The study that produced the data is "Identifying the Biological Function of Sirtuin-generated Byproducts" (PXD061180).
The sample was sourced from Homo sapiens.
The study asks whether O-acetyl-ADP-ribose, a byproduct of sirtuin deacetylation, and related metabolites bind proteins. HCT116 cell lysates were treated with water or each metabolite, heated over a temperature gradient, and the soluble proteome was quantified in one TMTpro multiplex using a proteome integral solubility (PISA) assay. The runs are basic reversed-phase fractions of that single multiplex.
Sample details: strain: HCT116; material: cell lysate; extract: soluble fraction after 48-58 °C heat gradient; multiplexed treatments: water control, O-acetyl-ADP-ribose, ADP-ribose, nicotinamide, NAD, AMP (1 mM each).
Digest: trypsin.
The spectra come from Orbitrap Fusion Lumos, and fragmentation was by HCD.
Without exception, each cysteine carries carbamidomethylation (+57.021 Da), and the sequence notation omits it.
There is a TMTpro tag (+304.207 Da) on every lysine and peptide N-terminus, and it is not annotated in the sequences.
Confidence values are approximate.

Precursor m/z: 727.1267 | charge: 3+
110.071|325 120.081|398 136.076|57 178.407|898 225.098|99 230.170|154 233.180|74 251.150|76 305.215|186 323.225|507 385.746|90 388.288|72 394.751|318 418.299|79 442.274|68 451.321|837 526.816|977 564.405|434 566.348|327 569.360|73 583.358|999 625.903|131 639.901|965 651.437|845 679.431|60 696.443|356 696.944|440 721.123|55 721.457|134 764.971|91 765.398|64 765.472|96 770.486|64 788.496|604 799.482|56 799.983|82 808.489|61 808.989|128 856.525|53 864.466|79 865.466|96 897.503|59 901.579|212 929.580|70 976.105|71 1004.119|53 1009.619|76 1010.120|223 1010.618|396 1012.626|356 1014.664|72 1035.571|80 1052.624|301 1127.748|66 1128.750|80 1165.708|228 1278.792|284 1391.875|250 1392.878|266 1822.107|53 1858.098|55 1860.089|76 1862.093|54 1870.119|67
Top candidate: KEGEIILHISK
P(correct): 0.75
Observed mass: 2178.358 Da
Peak identities:
451.321 y1
651.437 y3
788.496 y4
394.751 y4²⁺
901.579 y5
1014.664 y6
1127.748 y7
1052.624 b4
526.816 b4²⁺
1165.708 b5
583.358 b5²⁺
1278.792 b6
639.901 b6²⁺
1391.875 b7
696.443 b7²⁺
764.971 b8²⁺
770.486 y4-H2O
385.746 y4-H2O²⁺
721.123 precursor-H2O³⁺
721.457 precursor-NH3³⁺
251.150 int(LH)
110.071 imm(H)
305.215 intact tag
696.944 b7²⁺ isotope
765.472 b8²⁺ isotope
1128.750 y7 isotope
1392.878 b7 isotope